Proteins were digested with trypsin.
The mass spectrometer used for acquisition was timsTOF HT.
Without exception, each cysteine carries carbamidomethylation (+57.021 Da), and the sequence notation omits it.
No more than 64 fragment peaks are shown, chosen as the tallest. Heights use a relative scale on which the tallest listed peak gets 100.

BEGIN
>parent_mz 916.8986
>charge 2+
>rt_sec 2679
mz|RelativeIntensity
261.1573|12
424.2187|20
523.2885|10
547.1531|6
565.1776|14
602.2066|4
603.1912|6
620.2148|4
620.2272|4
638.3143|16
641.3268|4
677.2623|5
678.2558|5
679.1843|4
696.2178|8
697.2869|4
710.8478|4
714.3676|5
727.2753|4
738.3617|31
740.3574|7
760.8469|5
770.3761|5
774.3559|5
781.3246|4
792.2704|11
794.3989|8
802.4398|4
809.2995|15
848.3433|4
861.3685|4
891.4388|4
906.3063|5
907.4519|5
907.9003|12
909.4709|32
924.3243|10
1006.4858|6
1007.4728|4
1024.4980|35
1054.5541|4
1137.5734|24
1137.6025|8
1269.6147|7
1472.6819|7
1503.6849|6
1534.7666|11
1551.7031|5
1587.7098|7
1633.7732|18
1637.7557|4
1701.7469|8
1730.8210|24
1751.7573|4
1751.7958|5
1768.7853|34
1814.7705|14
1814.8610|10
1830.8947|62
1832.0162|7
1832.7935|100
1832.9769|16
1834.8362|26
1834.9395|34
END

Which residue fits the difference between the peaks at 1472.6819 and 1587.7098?
The peaks are 115.0279 apart, matching aspartate (D) with residue mass 115.0269.

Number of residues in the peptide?
Residues: 16.

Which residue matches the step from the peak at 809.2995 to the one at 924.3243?
Observed 115.0248, residue mass 115.0269, matched to aspartate (D).

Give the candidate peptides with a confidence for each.
MNDGM(ox)MLDGLTDVYNK
Estimated confidence: 95%
Other contenders: MNDGMM(ox)LDGLTDVYNK (confidence 5%)
Too few site-determining ions to place the modification firmly.

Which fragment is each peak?
261.16 y2, 424.22 y3, 523.29 y4, 638.31 y5, 909.47 y8, 1024.50 y9, 1137.57 y10, 1472.68 y13, 1587.71 y14, 1701.75 y15, 565.18 b5, 696.22 b6, 809.30 b7, 924.32 b8, 1006.49 y9-H2O, 1007.47 y9-NH3, 1637.76 y15-CH4SO, 679.18 b6-NH3, 792.27 b7-NH3, 906.31 b8-H2O, 907.90 precursor-H2O(2+), 1832.79 precursor

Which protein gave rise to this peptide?
acetyl-CoA C-acetyltransferase (D1632_11825, A0A3M7L8M0), residues 138 to 153 (shared; other genes: 1).

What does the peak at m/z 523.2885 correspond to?
The ion at m/z 523.2885 is y4, corresponding to the last 4 residues (VYNK), charge 1+.

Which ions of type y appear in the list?
y2, y3, y4, y5, y8, y9, y10, y13, y14 and y15.